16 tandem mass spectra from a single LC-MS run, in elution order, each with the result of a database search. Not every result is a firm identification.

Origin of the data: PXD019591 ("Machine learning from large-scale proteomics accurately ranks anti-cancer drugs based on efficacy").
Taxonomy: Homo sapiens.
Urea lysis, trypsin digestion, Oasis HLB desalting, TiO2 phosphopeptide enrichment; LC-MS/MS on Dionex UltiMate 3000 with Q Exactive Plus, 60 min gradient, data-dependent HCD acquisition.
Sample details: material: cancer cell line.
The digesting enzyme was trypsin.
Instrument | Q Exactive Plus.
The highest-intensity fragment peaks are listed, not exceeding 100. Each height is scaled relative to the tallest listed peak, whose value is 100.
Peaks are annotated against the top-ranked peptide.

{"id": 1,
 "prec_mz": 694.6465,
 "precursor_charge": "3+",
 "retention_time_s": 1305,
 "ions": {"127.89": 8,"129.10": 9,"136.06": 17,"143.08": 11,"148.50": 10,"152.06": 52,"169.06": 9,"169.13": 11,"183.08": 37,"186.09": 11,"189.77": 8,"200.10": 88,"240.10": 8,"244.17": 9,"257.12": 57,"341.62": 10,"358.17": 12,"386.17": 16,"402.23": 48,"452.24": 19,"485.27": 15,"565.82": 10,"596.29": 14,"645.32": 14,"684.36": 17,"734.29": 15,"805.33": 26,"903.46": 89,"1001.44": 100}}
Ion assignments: 402.23 is y4, 143.08 is b2, 129.10 is y1-H2O, 485.27 is y5-H3PO4, 684.36 is y7-H3PO4
First choice: AAQQAASSSGQGQQAQT(ph)PTGK
Posterior probability: 0.60

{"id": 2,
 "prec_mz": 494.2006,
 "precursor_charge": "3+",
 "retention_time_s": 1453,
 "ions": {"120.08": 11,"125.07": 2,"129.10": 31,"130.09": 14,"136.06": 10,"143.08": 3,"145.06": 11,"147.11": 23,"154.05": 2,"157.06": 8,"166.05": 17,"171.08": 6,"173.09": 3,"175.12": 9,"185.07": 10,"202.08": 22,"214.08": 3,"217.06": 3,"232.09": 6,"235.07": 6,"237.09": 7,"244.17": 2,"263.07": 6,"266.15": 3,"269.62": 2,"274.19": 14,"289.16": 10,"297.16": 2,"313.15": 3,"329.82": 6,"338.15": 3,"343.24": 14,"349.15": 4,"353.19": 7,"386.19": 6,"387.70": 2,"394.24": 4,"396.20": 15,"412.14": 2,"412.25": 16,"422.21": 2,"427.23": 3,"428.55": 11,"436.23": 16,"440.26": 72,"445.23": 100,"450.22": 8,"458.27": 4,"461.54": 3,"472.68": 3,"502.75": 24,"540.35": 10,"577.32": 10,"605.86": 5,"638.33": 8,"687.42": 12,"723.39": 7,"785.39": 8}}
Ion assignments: 175.12 is y1, 274.19 is y2, 269.62 is y4 2+, 338.15 is y5 2+, 145.06 is b2, 232.09 is b3, 440.26 is y4-H3PO4, 577.32 is y5-H3PO4, 289.16 is y5-H3PO4 2+, 353.19 is y7-H3PO4 2+, 445.23 is y9-H3PO4 2+, 502.75 is y10-H3PO4 2+, 214.08 is b3-H2O, 461.54 is prec-H3PO4 3+, 217.06 is int SM(ox)-H2O, 235.07 is int SM(ox), 263.07 is int M(ox)D, 313.15 is int PSGA
First choice: SGSM(ox)DPSGAHPS(ph)VR
Posterior probability: 0.99

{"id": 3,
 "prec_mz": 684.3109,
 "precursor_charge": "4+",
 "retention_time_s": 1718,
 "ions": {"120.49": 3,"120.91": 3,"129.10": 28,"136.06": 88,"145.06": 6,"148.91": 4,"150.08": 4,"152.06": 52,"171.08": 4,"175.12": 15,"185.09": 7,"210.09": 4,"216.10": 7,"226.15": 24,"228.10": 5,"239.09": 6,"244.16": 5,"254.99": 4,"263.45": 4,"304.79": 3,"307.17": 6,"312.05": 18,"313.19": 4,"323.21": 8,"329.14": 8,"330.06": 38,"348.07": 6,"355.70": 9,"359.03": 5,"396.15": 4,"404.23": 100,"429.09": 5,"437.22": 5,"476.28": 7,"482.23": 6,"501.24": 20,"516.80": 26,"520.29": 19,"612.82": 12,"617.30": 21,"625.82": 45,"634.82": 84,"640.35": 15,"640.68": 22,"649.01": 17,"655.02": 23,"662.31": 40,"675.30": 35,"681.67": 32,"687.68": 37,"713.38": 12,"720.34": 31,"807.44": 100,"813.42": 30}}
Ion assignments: 175.12 is y1, 476.28 is y4, 307.17 is y5 2+, 355.70 is y6 2+, 807.44 is y7, 404.23 is y7 2+, 516.80 is y9 2+, 482.23 is y13 3+, 720.34 is y19 3+, 145.06 is b2, 228.10 is b3-H2O, 329.14 is b4-H2O, 323.21 is int PPK
First choice: GSTTNDPPKQS(ph)PGSTS(ph)PKPPHTLSR
Posterior probability: 0.40
Alternatives: GSTTNDPPKQS(ph)PGS(ph)TSPKPPHTLSR - 0.10; GSTTNDPPKQS(ph)PGST(ph)SPKPPHTLSR - 0.10; GSTTNDPPKQSPGS(ph)TS(ph)PKPPHTLSR - 0.05

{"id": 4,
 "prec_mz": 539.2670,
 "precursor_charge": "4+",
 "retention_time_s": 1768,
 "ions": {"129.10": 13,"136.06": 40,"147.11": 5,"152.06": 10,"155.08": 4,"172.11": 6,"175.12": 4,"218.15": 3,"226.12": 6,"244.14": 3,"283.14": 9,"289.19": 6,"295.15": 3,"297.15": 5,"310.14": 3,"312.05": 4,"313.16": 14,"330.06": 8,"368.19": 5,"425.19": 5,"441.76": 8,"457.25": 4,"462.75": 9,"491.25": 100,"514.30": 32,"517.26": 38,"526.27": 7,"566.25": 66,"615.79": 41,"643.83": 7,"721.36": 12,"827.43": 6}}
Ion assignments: 147.11 is y1, 218.15 is y2, 289.19 is y3, 514.30 is y5, 827.43 is y8, 462.75 is y9 2+, 244.14 is b2, 566.25 is b10 2+, 615.79 is b11 2+, 129.10 is y1-H2O, 313.16 is b3-H3PO4, 517.26 is b10-H3PO4 2+, 643.83 is b13-H3PO4 2+, 155.08 is int PG, 226.12 is int QP, 283.14 is int PGQ, 297.15 is int PQA, 310.14 is int PPD, 368.19 is int PQAA
First choice: RSS(ph)PSARPPDVPGQQPQAAK
Posterior probability: 0.90

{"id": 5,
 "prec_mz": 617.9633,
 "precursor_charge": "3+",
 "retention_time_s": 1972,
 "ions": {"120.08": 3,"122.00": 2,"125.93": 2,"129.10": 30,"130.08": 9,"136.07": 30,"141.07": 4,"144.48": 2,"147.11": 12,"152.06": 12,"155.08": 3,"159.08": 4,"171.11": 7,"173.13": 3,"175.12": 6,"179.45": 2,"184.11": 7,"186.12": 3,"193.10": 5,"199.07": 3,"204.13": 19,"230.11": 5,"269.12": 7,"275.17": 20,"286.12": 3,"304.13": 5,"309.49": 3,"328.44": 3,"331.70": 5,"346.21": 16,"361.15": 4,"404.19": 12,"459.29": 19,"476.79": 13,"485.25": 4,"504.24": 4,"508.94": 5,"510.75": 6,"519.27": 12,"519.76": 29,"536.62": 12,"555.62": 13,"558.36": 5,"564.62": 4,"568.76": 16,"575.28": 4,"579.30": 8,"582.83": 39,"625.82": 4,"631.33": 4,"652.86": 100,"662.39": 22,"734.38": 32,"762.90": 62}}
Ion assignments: 147.11 is y1, 204.13 is y2, 275.17 is y3, 346.21 is y4, 459.29 is y5, 558.36 is y6, 476.79 is y9 2+, 582.83 is y11 2+, 575.28 is y16 3+, 230.11 is b3, 129.10 is y1-H2O, 130.08 is y1-NH3, 186.12 is y2-H2O, 652.86 is y13-H3PO4 2+, 734.38 is y14-H3PO4 2+, 762.90 is y15-H3PO4 2+, 269.12 is b4-H2O, 141.07 is int GT-H2O, 159.08 is int GT
First choice: AGTGYAS(ph)PDRTHVLAAGK
Posterior probability: 0.99

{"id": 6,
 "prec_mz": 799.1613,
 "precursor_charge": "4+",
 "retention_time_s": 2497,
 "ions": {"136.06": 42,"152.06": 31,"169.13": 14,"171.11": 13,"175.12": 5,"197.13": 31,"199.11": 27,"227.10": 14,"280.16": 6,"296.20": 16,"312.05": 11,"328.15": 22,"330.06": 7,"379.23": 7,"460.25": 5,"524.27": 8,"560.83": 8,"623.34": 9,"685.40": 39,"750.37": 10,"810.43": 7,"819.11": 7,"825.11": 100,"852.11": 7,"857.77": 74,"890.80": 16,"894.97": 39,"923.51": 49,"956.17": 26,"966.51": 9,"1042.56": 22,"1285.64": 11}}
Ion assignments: 175.12 is y1, 460.25 is y4, 685.40 is y6, 857.77 is y23 3+, 890.80 is y24 3+, 956.17 is y26 3+, 199.11 is b2, 328.15 is b3, 524.27 is b5, 623.34 is b6, 560.83 is y10-H3PO4 2+, 171.11 is a2, 296.20 is int PVV
First choice: TPEPVVPTAPELRPSTSTDRPVT(ph)PKPTSR
Posterior probability: 0.60
Alternatives: TPEPVVPT(ph)APELRPSTSTDRPVTPKPTSR - 0.10; TPEPVVPTAPELRPS(ph)TSTDRPVTPKPTSR - 0.05; TPEPVVPTAPELRPSTS(ph)TDRPVTPKPTSR - 0.05

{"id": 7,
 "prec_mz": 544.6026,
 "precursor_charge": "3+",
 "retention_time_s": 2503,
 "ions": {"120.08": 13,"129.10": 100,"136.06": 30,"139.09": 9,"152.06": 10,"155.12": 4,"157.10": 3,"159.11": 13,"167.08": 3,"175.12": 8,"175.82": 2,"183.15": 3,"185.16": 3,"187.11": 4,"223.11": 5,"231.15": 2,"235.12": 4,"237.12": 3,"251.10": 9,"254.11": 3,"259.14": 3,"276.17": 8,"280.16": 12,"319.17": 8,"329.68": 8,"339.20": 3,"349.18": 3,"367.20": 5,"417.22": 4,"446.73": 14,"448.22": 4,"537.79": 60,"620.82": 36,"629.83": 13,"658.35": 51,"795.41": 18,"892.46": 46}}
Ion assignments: 175.12 is y1, 319.17 is y3, 448.22 is y4, 658.35 is y6, 329.68 is y6 2+, 795.41 is y7, 892.46 is y8, 446.73 is y8 2+, 276.17 is b2, 537.79 is y10-H3PO4 2+, 629.83 is y12-H3PO4 2+, 259.14 is b2-NH3, 235.12 is int PH, 120.08 is immonium F
First choice: FKPSS(ph)LPHPLEGSR
Posterior probability: 0.55
Alternatives: FKPS(ph)SLPHPLEGSR - 0.40

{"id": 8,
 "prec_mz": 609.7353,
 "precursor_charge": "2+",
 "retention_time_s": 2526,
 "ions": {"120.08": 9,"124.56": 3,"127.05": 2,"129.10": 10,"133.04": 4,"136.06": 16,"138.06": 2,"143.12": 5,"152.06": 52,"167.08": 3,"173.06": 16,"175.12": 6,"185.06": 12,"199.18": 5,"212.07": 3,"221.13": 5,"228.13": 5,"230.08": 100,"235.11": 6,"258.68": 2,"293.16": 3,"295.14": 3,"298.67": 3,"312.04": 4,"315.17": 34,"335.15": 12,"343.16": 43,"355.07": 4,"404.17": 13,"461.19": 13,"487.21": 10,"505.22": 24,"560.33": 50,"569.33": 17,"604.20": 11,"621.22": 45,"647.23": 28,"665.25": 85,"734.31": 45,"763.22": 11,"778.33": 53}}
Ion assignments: 175.12 is y1, 335.15 is y2, 763.22 is y5, 173.06 is b2, 230.08 is b3, 343.16 is b4, 404.17 is y3-H3PO4, 505.22 is y4-H3PO4, 665.25 is y5-H3PO4, 778.33 is y6-H3PO4, 212.07 is b3-H2O, 315.17 is a4, 228.13 is int GGL, 133.04 is immonium C(cam)
First choice: DGGLIC(cam)TS(ph)C(cam)R
Posterior probability: 0.90
Alternatives: DGGLIC(cam)T(ph)SC(cam)R - 0.05

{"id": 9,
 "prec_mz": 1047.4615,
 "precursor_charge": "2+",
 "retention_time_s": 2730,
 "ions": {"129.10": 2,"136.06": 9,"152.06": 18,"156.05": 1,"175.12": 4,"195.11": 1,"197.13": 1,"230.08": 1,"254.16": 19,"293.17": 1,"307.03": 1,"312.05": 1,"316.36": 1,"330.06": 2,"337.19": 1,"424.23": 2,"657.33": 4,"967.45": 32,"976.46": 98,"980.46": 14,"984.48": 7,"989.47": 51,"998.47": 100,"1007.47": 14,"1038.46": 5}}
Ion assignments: 175.12 is y1, 657.33 is y5, 984.48 is y8, 254.16 is b2, 967.45 is y8-NH3, 337.19 is b3-H2O, 424.23 is b4-H2O, 998.47 is prec-H3PO4 2+, 1038.46 is prec-H2O 2+
First choice: RPTSTSSS(ph)PETPEFSTFR
Posterior probability: 0.20
Alternatives: RPTS(ph)TSSSPETPEFSTFR - 0.15; RPT(ph)STSSSPETPEFSTFR - 0.10; RPTSTSS(ph)SPETPEFSTFR - 0.05

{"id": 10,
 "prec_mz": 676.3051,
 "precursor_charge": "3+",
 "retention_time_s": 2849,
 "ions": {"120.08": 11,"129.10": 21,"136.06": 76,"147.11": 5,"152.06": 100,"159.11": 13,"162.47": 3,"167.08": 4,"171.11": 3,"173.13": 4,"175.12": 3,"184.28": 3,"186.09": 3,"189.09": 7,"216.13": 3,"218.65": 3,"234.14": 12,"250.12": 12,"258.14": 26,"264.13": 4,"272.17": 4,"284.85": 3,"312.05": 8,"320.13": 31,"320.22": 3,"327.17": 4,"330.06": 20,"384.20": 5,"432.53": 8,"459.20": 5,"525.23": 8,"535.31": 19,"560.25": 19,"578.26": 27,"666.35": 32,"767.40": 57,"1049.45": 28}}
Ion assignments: 147.11 is y1, 234.14 is y2, 535.31 is y5, 666.35 is y6, 767.40 is y7, 384.20 is y7 2+, 258.14 is b2, 129.10 is y1-H2O, 216.13 is y2-H2O, 1049.45 is b10-H3PO4, 525.23 is b10-H3PO4 2+, 320.13 is int MTS, 120.08 is immonium F
First choice: KETS(ph)FGSSENITMTSLSK
Posterior probability: 0.25
Alternatives: KETSFGSS(ph)ENITMTSLSK - 0.25; KETSFGS(ph)SENITMTSLSK - 0.20; KET(ph)SFGSSENITMTSLSK - 0.15

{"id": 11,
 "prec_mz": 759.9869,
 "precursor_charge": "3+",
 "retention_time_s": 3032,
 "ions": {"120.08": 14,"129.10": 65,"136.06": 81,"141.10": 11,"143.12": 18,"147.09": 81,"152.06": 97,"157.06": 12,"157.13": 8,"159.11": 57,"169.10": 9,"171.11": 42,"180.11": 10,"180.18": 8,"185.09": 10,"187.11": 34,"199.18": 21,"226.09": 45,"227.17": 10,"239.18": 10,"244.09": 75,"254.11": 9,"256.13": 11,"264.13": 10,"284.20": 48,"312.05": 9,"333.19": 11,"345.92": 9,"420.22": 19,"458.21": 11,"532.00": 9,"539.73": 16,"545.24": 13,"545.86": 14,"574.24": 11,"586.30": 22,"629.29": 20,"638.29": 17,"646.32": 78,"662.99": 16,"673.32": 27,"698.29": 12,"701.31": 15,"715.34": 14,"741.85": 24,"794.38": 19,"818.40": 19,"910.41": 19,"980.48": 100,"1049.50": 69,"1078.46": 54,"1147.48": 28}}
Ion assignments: 333.19 is y2, 420.22 is y3, 646.32 is y5, 1078.46 is y9, 539.73 is y9 2+, 129.10 is y1-H2O, 629.29 is y5-NH3, 715.34 is y6-H3PO4, 980.48 is y9-H3PO4, 1147.48 is y10-H3PO4, 574.24 is y10-H3PO4 2+, 638.29 is y11-H3PO4 2+, 910.41 is y16-H3PO4 2+, 157.06 is b2-H2O, 244.09 is b3-H2O, 701.31 is b8-H2O, 458.21 is int PSSW, 586.30 is int PSSWK
First choice: SSSVSPSSWKS(ph)PPAS(ph)PESWK
Posterior probability: 0.85

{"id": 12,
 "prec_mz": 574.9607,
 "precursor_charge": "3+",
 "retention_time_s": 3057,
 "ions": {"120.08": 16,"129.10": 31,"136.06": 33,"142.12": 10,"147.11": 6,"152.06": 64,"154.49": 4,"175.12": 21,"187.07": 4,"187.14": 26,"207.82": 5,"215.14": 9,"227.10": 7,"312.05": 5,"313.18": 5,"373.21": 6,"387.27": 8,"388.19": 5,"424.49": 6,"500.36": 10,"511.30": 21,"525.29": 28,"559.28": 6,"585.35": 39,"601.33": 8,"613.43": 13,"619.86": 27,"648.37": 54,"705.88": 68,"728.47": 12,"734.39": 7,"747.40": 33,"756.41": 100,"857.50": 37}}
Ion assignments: 175.12 is y1, 387.27 is y3, 500.36 is y4, 613.43 is y5, 728.47 is y6, 857.50 is y7, 585.35 is y10 2+, 215.14 is b2, 619.86 is y11-H3PO4 2+, 648.37 is y12-H3PO4 2+, 705.88 is y13-H3PO4 2+, 756.41 is y14-H3PO4 2+, 187.14 is a2, 313.18 is int PSK
First choice: ITDGS(ph)PSKEDLLVLR
Posterior probability: 0.99

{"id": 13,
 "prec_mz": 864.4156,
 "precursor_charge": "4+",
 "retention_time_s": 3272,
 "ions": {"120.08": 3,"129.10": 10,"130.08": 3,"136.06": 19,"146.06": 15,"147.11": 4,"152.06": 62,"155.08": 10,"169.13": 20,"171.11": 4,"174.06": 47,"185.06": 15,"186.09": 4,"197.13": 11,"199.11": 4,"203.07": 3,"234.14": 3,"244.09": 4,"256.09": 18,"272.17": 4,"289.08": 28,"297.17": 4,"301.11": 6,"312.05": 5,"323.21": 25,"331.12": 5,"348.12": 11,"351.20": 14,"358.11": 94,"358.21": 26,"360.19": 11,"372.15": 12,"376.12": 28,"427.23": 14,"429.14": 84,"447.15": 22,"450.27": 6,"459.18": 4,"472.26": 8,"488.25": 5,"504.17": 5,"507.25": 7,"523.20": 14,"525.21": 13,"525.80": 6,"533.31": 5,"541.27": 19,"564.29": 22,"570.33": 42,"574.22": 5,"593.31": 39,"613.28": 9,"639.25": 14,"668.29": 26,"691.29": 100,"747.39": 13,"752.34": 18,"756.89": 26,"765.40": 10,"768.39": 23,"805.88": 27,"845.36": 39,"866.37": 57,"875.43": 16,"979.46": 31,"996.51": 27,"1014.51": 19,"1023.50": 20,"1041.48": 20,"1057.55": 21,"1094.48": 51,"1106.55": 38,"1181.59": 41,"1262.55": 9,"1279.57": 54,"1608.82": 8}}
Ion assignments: 147.11 is y1, 234.14 is y2, 668.29 is y6, 613.28 is y12 2+, 523.20 is b5, 691.29 is b7, 845.36 is b9, 1041.48 is b11, 1023.50 is b21 2+, 129.10 is y1-H2O, 130.08 is y1-NH3, 360.19 is y4-H3PO4, 570.33 is y6-H3PO4, 564.29 is y12-H3PO4 2+, 1608.82 is y17-H3PO4, 297.17 is b3-H3PO4, 593.31 is b7-H3PO4, 747.39 is b9-H3PO4, 472.26 is b11-H3PO4 2+, 1014.51 is b21-H2O 2+, 1106.55 is b23-H2O 2+, 351.20 is int PGPV, 450.27 is int PGPVV
First choice: RAS(ph)AGPAPGPVVTAEGLHPSLPSPTGNSTPLGS(ph)SK
Posterior probability: 0.75
Alternatives: RAS(ph)AGPAPGPVVTAEGLHPSLPSPTGNSTPLGSS(ph)K - 0.15

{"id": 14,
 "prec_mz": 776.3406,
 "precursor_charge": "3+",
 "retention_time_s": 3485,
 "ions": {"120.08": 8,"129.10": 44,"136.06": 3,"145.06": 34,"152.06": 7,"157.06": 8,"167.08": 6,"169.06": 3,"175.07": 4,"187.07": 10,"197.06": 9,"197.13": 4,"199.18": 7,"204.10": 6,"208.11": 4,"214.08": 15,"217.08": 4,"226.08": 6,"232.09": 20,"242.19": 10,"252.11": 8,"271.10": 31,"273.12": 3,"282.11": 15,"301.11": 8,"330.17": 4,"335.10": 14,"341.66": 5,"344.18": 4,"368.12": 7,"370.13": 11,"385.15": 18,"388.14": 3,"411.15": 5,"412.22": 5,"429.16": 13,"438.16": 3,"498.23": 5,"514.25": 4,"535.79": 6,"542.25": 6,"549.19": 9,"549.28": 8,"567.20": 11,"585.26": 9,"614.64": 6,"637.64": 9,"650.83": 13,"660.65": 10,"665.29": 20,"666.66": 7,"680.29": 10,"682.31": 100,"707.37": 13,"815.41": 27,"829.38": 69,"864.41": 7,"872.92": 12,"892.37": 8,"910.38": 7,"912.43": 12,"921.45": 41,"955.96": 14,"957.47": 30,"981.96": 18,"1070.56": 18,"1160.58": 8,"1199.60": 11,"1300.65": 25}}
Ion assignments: 271.10 is y2, 385.15 is y3, 498.23 is y4, 585.26 is y5, 682.31 is y6, 341.66 is y6 2+, 829.38 is y7, 957.47 is y8, 1070.56 is y9, 535.79 is y9 2+, 1199.60 is y10, 1300.65 is y11, 650.83 is y11 2+, 707.37 is y12 2+, 815.41 is y14 2+, 872.92 is y15 2+, 921.45 is y16 2+, 145.06 is b2, 232.09 is b3, 368.12 is y3-NH3, 665.29 is y6-NH3, 864.41 is y15-NH3 2+, 912.43 is y16-H2O 2+, 955.96 is y17-H3PO4 2+, 214.08 is b3-H2O, 301.11 is b4-H2O, 388.14 is b5-H3PO4, 204.10 is a3, 157.06 is int SS-H2O, 175.07 is int SS, 217.08 is int SE, 242.19 is int LK, 252.11 is int NH, 330.17 is int SEI, 344.18 is int EIT, 412.22 is int PSIN, 429.16 is int PDSE, 542.25 is int PDSEI, 549.28 is int PSINH, 120.08 is immonium F
First choice: SGSSS(ph)PDSEITELKFPSINHD
Posterior probability: 0.95

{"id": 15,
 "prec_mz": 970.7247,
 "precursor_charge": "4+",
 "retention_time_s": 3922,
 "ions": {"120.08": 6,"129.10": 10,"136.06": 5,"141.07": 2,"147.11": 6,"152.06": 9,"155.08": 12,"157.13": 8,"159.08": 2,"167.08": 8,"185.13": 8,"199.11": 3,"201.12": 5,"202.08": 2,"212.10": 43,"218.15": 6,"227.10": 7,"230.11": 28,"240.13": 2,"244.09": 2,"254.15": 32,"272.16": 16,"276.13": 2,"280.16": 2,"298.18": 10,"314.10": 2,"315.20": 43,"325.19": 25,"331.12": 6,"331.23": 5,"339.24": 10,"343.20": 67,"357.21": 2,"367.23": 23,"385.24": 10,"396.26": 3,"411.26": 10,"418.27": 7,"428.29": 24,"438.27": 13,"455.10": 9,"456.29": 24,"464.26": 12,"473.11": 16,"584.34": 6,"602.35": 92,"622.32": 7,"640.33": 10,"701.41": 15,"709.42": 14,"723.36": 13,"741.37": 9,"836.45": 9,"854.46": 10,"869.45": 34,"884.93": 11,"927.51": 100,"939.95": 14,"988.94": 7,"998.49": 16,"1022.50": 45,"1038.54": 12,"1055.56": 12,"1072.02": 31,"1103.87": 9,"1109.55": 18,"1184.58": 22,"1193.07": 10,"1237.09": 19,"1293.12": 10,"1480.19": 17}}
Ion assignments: 147.11 is y1, 218.15 is y2, 331.23 is y3, 418.27 is y4, 602.35 is y6, 701.41 is y7, 927.51 is y9, 464.26 is y9 2+, 1055.56 is y10, 159.08 is b2, 230.11 is b3, 343.20 is b4, 456.29 is b5, 709.42 is b8, 129.10 is y1-H2O, 201.12 is y2-NH3, 584.34 is y6-H2O, 1038.54 is y10-NH3, 884.93 is y16-H3PO4 2+, 988.94 is y17-H2O 2+, 1022.50 is y18-H3PO4 2+, 1072.02 is y19-H3PO4 2+, 1237.09 is y22-H3PO4 2+, 141.07 is b2-H2O, 212.10 is b3-H2O, 325.19 is b4-H2O, 438.27 is b5-H2O, 315.20 is a4, 428.29 is a5, 155.08 is int PG, 157.13 is int AI-CO, 185.13 is int AI, 199.11 is int PE-CO, 202.08 is int SN, 227.10 is int PE, 244.09 is int NE, 254.15 is int PGV, 272.16 is int SAI, 276.13 is int FQ, 331.12 is int SNE, 357.21 is int VLGS, 367.23 is int LPGV, 385.24 is int SAIL, 120.08 is immonium F
First choice: ASAILPGVLGSETLSNEVFQES(ph)EEEKQPEVPSSLAK
Posterior probability: 0.90

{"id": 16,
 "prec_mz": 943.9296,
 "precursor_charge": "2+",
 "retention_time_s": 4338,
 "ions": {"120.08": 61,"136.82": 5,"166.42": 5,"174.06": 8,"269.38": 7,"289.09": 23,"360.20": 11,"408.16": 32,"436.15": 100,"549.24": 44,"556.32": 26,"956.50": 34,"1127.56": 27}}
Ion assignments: 360.20 is y3, 556.32 is y5, 174.06 is b1, 289.09 is b2, 436.15 is b3, 549.24 is b4, 956.50 is y9-H3PO4, 1127.56 is y11-H3PO4, 408.16 is a3, 120.08 is immonium F
First choice: (ac)-MDFLLGNPFSS(ph)PVGQR
Posterior probability: 0.80
Alternatives: (ac)-MDFLLGNPFS(ph)SPVGQR - 0.20